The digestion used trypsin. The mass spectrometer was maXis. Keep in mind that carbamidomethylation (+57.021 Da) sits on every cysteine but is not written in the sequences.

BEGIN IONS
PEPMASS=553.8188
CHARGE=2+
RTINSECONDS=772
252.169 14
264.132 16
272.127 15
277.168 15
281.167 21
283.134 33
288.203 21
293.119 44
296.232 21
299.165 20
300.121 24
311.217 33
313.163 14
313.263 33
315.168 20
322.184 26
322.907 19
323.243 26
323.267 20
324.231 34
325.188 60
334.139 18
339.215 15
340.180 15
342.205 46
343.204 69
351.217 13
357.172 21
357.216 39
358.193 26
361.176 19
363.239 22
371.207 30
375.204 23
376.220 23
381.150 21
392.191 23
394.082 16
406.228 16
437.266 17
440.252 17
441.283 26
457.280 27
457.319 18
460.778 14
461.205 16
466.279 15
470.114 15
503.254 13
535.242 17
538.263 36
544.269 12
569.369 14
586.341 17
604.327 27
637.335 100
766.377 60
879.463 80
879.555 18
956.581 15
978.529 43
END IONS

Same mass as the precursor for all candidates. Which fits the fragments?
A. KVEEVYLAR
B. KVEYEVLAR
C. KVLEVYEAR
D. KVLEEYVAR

C. Matched b and y ion counts: 3 for A, 3 for B, 7 for C and 4 for D.

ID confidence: very high, 99%
Peak annotations:
375.20	y3
538.26	y4
637.34	y5
766.38	y6
879.46	y7
978.53	y8
569.37	b5
323.24	b3-H2O
324.23	b3-NH3
313.26	a3
342.21	int VLE